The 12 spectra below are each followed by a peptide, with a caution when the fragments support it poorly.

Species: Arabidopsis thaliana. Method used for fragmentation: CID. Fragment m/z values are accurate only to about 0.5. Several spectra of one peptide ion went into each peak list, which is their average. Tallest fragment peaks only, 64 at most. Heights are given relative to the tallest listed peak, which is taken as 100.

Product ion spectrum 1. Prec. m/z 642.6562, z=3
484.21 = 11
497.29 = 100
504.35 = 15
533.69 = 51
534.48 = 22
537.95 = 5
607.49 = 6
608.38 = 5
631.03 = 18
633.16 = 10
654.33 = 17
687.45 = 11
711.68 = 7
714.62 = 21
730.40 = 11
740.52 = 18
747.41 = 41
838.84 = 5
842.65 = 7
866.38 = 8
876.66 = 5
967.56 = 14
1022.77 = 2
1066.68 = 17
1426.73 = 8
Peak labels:
- y5+, 504.35
- y8+, 747.41
- y14++, 687.45
- b6+, 967.56
- b7+, 1066.68
- b7++, 533.69
- b12++, 740.52
- b15++, 876.66
- y8-NH3+, 730.40
- y9-H2O+, 842.65
- a3+ or b10++, 654.33
Peptide: [+304.2054]-TM[+15.9949]EVDAVIGADGANSR (0.90)
Molecular formula: C71[13C]7H132N23[15N]O30S; Bond coverage: 7 of 15; Order taken from the database: T1-M2, E3-A6, G9-D11, A13-S15

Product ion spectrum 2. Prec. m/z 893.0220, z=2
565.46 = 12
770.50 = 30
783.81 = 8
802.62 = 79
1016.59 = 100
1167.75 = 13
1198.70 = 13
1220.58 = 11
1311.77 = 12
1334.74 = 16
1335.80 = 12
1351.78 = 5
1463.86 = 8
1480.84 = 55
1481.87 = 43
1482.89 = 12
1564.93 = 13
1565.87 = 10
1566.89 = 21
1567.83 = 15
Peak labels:
- y2+, 565.46
- b5+, 802.62
- b7+, 1016.59
- b9+, 1220.58
- b10+, 1334.74
- b10+ isotope, 1335.80
Peptide: [+304.2054]-GLLVDVDGFNK[+304.2054] (0.90)
Molecular formula: C67[13C]14H133N19[15N]2O23; Bond coverage: 4 of 10; Order taken from the database: G1-D5, V6-D7, G8-F9

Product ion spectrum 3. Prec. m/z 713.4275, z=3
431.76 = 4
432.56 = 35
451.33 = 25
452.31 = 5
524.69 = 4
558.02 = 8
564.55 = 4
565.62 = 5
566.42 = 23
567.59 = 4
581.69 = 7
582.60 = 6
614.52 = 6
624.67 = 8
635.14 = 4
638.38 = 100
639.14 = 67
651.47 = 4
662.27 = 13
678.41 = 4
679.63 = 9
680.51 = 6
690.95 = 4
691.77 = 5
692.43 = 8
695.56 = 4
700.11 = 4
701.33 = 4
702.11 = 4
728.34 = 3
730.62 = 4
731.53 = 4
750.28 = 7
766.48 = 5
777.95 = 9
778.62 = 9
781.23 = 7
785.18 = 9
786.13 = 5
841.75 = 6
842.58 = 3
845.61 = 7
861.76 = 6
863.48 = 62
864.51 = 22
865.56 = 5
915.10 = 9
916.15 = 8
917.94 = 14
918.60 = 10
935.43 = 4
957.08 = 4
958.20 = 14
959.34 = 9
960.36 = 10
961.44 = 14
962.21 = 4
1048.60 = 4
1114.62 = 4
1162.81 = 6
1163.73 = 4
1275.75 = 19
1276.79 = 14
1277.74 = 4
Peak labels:
- y1+, 451.33
- y2+, 566.42
- y3+, 679.63
- y4+, 766.48
- y5+, 863.48
- y5++, 432.56
- b6+, 1048.60
- b7+, 1162.81
- b8+, 1275.75
- b8++, 638.38
- b10++, 730.62
- y5-H2O+, 845.61
- b5-NH3+, 918.60
- b11-H2O++, 777.95
- y1+ isotope, 452.31
- y2+ isotope, 567.59
- y5+ isotope, 864.51
- b7+ isotope, 1163.73
- b8+ isotope, 1276.79
Peptide: [+304.2054]-LLQEFINIPSIDK[+304.2054] (0.99)
Molecular formula: C85[13C]14H164N22[15N]2O27; Bond coverage: 7 of 12; Order taken from the database: L1-I6

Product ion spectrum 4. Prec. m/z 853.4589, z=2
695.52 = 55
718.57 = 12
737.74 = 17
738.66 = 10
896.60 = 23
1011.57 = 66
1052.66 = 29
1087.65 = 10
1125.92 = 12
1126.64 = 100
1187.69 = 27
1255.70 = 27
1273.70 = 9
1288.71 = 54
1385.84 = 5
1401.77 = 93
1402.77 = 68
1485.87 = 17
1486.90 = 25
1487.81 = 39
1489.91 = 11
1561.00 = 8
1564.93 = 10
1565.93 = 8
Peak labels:
- y3+, 695.52
- y7+, 1187.69
- y8+, 1288.71
- b5+, 896.60
- b6+, 1011.57
- b7+, 1126.64
- b8+, 1255.70
Peptide: [+304.2054]-LTTFEDDEK[+304.2054] (0.99)
Molecular formula: C61[13C]14H120N16[15N]2O26; Bond coverage: 6 of 8; Order taken from the database: T3-E5

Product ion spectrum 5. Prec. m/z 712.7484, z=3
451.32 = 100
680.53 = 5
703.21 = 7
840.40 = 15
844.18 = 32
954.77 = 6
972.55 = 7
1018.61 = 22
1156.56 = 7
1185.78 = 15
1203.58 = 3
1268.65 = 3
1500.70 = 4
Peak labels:
- y1+, 451.32
- b6+, 972.55
- b5-H2O+, 840.40
Peptide: [+304.2054]-ITPNQNIVLC[+57.0215]DIK[+304.2054] (0.60); or something unlisted (0.40)

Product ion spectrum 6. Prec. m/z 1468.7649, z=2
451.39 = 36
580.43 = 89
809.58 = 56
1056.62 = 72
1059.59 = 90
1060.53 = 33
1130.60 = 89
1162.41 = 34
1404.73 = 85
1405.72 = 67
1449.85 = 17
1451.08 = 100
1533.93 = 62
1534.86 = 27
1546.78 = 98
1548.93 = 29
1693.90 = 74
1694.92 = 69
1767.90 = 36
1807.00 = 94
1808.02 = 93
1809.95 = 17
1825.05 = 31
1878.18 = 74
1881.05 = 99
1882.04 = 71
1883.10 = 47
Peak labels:
- y1+, 451.39
- y6+, 1059.59
- y7+, 1130.60
- y15+, 1881.05
- b7+, 1056.62
- b11+, 1404.73
- b13+, 1546.78
- b14+, 1693.90
- b15+, 1807.00
- b20++, 1162.41
- a3+, 580.43
- y6+ isotope, 1060.53
- b11+ isotope, 1405.72
- b14+ isotope, 1694.92
- b15+ isotope, 1808.02
- y15+ isotope, 1882.04
Peptide: [+304.2054]-FGVPMGYGGPHAAFLATSQEYK[+304.2054] (0.90)
Molecular formula: C122[13C]14H202N32[15N]2O36S; Bond coverage: 8 of 21; Order taken from the database: F1-Y7, G8-H11, T17-E20

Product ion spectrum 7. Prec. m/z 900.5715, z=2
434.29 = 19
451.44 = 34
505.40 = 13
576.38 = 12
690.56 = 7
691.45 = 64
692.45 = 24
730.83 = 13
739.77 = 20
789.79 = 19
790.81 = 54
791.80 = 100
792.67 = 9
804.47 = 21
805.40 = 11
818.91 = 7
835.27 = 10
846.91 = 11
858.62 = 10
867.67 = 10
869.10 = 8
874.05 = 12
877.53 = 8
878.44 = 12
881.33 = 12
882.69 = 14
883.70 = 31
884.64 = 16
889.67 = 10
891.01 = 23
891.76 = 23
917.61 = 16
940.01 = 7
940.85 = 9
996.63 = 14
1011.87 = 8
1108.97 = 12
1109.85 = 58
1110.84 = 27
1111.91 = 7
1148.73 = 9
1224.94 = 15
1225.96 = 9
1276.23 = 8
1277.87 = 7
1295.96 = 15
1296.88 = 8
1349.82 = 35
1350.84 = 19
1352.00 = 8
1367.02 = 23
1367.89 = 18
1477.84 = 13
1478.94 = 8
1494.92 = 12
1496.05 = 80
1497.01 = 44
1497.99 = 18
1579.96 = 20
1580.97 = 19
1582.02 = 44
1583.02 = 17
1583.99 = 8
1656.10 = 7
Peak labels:
- y1+, 451.44
- y2+, 883.70
- y3+, 996.63
- y4+, 1109.85
- y5+, 1224.94
- y6+, 1295.96
- y7+, 1367.02
- b1+, 434.29
- b2+, 505.40
- b3+, 576.38
- b4+, 691.45
- b5+, 804.47
- b6+, 917.61
- b7+, 1349.82
- y6-H2O+, 1277.87
- p-H2O++, 891.76
- b4+ isotope, 692.45
- b5+ isotope, 805.40
- y2+ isotope, 884.64
- y4+ isotope, 1110.84
- y5+ isotope, 1225.96
- y6+ isotope, 1296.88
- b7+ isotope, 1350.84
- y7+ isotope, 1367.89
Peptide: [+304.2054]-EAADLIK[+304.2054]K[+304.2054] (0.99)
Molecular formula: C60[13C]21H142N19[15N]3O22; Bond coverage: 7 of 7; Order taken from the database: none

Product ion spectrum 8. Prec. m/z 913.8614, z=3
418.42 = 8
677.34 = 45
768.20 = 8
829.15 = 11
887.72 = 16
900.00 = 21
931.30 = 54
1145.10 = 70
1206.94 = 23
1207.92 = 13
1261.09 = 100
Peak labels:
- b7++, 677.34
- b12++, 931.30
- b16++, 1145.10
- b10-H2O++, 829.15
Peptide: [+304.2054]-K[+304.2054]ILVYGATYGGELEDAK[+304.2054] (0.60); or something unlisted (0.40)

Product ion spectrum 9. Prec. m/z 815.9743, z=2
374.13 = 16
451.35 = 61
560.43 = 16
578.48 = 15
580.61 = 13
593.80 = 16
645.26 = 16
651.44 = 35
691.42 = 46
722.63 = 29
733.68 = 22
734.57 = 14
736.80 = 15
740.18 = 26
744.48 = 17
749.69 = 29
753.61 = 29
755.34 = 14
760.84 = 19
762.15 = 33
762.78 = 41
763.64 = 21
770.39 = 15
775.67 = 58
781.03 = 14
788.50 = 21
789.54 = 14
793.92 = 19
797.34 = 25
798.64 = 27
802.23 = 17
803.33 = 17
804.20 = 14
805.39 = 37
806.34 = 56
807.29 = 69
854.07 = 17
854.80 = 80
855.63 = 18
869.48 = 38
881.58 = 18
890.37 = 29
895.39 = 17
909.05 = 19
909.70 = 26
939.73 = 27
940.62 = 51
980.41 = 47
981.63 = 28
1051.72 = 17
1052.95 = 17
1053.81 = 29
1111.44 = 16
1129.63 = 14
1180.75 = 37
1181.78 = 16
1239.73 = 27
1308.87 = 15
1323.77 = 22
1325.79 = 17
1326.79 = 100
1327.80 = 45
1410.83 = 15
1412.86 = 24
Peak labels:
- y1+, 451.35
- y2+, 580.61
- y3+, 651.44
- y4+, 722.63
- y5+, 869.48
- y6+, 940.62
- y7+, 1053.81
- y8+, 1239.73
- b2+, 578.48
- b3+, 691.42
- b5+, 909.70
- b6+, 980.41
- b7+, 1051.72
- b8+, 1180.75
- b2-H2O+, 560.43
- b4-H2O+, 744.48
- p-H2O++, 807.29
- b8+ isotope, 1181.78
Peptide: [+304.2054]-SWLAFAAQ[+0.9840]K[+304.2054] (0.99)
Molecular formula: C63[13C]14H119N17[15N]2O19; Bond coverage: 8 of 8; Order taken from the database: none

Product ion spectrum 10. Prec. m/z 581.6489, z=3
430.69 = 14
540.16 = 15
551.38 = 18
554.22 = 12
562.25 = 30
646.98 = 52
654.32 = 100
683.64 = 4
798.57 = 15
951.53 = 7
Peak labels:
- b3+, 654.32
- b8++, 646.98
- b5-H2O++, 430.69
Peptide: [+304.2054]-YAN[+0.9840]SHEWVK[+304.2054] (0.75); or something unlisted (0.25)

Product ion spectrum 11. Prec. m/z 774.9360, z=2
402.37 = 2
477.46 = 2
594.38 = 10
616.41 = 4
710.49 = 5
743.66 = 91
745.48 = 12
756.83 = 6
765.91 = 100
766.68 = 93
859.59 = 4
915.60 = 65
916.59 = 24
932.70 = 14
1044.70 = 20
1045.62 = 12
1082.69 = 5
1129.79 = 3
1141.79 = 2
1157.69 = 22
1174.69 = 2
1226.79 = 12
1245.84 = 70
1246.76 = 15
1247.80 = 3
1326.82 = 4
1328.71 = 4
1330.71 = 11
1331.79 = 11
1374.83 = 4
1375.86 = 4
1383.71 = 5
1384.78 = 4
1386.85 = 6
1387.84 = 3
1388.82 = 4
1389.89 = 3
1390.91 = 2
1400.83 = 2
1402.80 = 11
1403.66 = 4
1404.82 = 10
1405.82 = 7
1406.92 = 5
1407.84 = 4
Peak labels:
- y3+, 402.37
- y6+, 745.48
- y8+, 915.60
- y9+, 1044.70
- y10+, 1157.69
- b6+, 932.70
- b10+, 1374.83
- b3-H2O+, 616.41
- b8-H2O+, 1129.79
- a2+, 477.46
- p-H2O++, 765.91
- y8+ isotope, 916.59
- y9+ isotope, 1045.62
- b10+ isotope, 1375.86
Peptide: [+304.2054]-SLEGLQTNVQR (0.99)
Molecular formula: C58[13C]7H113N20[15N]O22; Bond coverage: 7 of 10; Order taken from the database: G4-L5, T7-N8, V9-Q10

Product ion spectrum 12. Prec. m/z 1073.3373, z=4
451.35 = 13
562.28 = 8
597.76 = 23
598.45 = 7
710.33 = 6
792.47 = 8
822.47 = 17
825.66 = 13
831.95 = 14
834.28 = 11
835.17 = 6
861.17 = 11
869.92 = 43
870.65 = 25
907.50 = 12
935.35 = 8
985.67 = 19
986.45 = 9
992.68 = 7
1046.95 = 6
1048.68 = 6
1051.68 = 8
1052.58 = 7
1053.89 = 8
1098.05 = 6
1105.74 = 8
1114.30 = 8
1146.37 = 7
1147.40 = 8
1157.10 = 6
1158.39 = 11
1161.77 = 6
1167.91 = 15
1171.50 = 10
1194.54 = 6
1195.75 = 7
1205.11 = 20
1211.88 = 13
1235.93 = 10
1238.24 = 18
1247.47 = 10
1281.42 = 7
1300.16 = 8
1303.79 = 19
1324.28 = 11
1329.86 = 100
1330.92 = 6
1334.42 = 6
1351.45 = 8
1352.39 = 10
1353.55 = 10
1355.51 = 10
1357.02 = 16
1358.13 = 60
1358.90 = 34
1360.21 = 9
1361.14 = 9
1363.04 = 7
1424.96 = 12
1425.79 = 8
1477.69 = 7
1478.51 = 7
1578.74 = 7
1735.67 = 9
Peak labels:
- y1+, 451.35
- y4+, 822.47
- y6+, 1048.68
- y9+, 1355.51
- y22++, 1363.04
- b5+, 1194.54
- b5++, 597.76
- b7++, 710.33
- b10++, 869.92
- b15++, 1147.40
- b16++, 1211.88
- b17++, 1247.47
- b19++, 1360.21
- b20++, 1424.96
- b23++, 1578.74
- y2-NH3+, 562.28
- b17-H2O++, 1238.24
- b19-H2O++, 1351.45
- y5+ or y14++, 935.35
Peptide: [+304.2054]-K[+304.2054]TQEVPQFTAPEQTVEALLESGYSLINEQK[+304.2054] (0.99)
Molecular formula: C170[13C]21H309N46[15N]3O61; Bond coverage: 14 of 29; Order taken from the database: K1-V5, P6-Q7, T9-A10, P11-V15, G22-Y23, N27-Q29